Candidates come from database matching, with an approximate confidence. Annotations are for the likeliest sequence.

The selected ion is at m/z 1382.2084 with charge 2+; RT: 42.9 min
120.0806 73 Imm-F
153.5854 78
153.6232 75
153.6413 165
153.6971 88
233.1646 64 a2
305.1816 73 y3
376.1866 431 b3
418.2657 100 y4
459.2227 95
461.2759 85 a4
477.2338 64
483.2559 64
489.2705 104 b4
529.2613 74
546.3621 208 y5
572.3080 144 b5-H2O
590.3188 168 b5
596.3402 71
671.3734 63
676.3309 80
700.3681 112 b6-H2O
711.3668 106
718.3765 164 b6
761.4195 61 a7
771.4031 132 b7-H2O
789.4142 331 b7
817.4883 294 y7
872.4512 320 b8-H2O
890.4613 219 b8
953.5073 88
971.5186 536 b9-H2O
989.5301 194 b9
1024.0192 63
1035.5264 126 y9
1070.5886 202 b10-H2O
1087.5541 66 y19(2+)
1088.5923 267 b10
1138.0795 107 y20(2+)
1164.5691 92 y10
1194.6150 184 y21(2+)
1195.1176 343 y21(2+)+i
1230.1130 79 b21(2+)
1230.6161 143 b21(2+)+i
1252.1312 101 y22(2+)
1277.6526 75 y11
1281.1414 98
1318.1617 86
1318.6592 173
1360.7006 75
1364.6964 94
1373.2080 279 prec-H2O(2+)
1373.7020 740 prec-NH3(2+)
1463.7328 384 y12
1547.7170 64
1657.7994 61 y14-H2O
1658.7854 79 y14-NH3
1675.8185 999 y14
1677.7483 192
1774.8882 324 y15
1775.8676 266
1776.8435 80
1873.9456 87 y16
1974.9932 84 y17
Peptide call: FLDLTQATVVPDWLECDRDKLTGK, 99%
PTMs: none
Formula: C123H195N31O39S
Monoisotopic mass: 2762.3949 Da
Precursor error: +2.7 ppm
Explained intensity: 79%
Backbone bonds with an ion: 17 of 23
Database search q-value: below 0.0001
From protein: Small ribosomal subunit protein uS4 (rpsD, B2UNG3)
Protein positions: 155-178
Protein's organism: Akkermansia muciniphila
Residues whose order the peaks leave open: F1-L2, P11-D12, C16-D17, R18-D19, T22-K24

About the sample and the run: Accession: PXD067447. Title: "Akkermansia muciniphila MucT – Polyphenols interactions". Source organism: Akkermansia muciniphila ATCC BAA-835. Experimental condition: strain: MucT (ATCC BAA-835); material: cells; medium: basal medium; treatment: vehicle control; time: 12 h. The protein sample was treated with trypsin for digestion. Tandem mass spectra were obtained on Orbitrap Exploris 480 by means of HCD fragmentation.